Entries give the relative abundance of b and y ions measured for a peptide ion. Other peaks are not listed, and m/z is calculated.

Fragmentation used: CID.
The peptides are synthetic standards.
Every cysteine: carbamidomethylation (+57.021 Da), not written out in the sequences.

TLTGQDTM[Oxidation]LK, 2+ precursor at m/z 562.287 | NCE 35
(215.14, 246) b2
(260.20, 35) y2
(316.19, 88) b3
(376.19, 35) y6^2+
(407.23, 35) y3
(455.22, 579) y8^2+
(501.27, 35) b5
(508.28, 105) y4
(511.76, 35) y9^2+
(616.29, 53) b6
(623.31, 158) y5
(751.37, 88) y6
(808.39, 316) y7
(864.38, 18) b8
(909.43, 1000) y8
(977.46, 35) b9

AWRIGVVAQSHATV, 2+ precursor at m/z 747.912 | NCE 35
(258.12, 20) b2
(357.18, 30) y7^2+
(414.22, 50) b3
(427.23, 70) y4
(456.25, 20) y9^2+
(484.76, 50) y10^2+
(514.26, 90) y5
(527.31, 50) b4
(534.80, 30) b10^2+
(541.30, 20) y11^2+
(584.33, 30) b5
(603.33, 410) b11^2+
(619.35, 60) y12^2+
(638.85, 1000) b12^2+
(642.32, 40) y6
(683.40, 140) b6
(689.37, 910) b13^2+
(712.39, 270) y13^2+
(713.36, 120) y7
(782.47, 120) b7
(812.43, 70) y8
(853.50, 120) b8
(911.49, 20) y9
(968.52, 40) y10
(981.56, 220) b9
(1068.59, 170) b10
(1081.60, 80) y11
(1205.65, 30) b11

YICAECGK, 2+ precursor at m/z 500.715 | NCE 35
(204.13, 21) y2
(277.15, 226) b2
(362.64, 108) y6^2+
(364.16, 32) y3
(419.18, 21) y7^2+
(437.19, 118) b3
(493.21, 54) y4
(564.24, 161) y5
(724.28, 1000) y6
(837.36, 11) y7

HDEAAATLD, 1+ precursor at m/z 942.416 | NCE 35
(382.14, 40) b3
(453.17, 70) b4
(490.25, 10) y5
(524.21, 190) b5
(561.29, 10) y6
(595.25, 380) b6
(690.33, 50) y7
(696.29, 440) b7
(809.38, 1000) b8

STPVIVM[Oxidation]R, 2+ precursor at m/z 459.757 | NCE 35
(175.12, 10) y1
(189.09, 30) b2
(365.72, 1000) y6^2+
(385.21, 10) b4
(421.22, 30) y3
(498.29, 10) b5
(534.31, 40) y4
(730.43, 90) y6

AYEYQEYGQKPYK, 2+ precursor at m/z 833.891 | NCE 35
(235.11, 20) b2
(310.18, 70) y2
(364.15, 200) b3
(407.23, 780) y3
(442.24, 20) y7^2+
(527.21, 110) b4
(535.32, 280) y4
(570.79, 40) y9^2+
(652.32, 660) y10^2+
(655.27, 110) b5
(663.38, 90) y5
(679.31, 10) b11^2+
(716.84, 700) y11^2+
(720.40, 870) y6
(760.84, 30) b12^2+
(784.31, 250) b6
(798.37, 270) y12^2+
(883.47, 1000) y7
(947.38, 250) b7
(1004.40, 90) b8
(1012.51, 820) y8
(1132.46, 340) b9
(1140.57, 480) y9
(1260.55, 140) b10
(1303.63, 330) y10
(1357.61, 30) b11
(1432.67, 130) y11
(1520.67, 100) b12

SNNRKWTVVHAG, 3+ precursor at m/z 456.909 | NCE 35
(147.08, 81) y2
(202.08, 47) b2
(241.64, 12) y5^2+
(284.14, 105) y3
(292.16, 35) y6^2+
(300.66, 47) b5^2+
(383.20, 151) y4
(385.20, 209) y7^2+
(393.70, 407) b6^2+
(444.23, 58) b7^2+
(449.25, 105) y8^2+
(472.23, 35) b4
(482.27, 116) y5
(493.76, 70) b8^2+
(527.30, 47) y9^2+
(543.30, 314) b9^2+
(583.32, 337) y6
(584.32, 325) y10^2+
(600.32, 279) b5
(611.83, 1000) b10^2+
(641.34, 35) y11^2+
(647.34, 35) b11^2+
(769.40, 81) y7
(786.40, 23) b6

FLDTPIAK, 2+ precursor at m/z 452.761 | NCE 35
(261.16, 310) b2
(376.19, 50) b3
(428.29, 30) y4
(477.23, 20) b4
(529.33, 70) y5
(644.36, 1000) y6
(687.37, 20) b6
(757.45, 50) y7
(758.41, 30) b7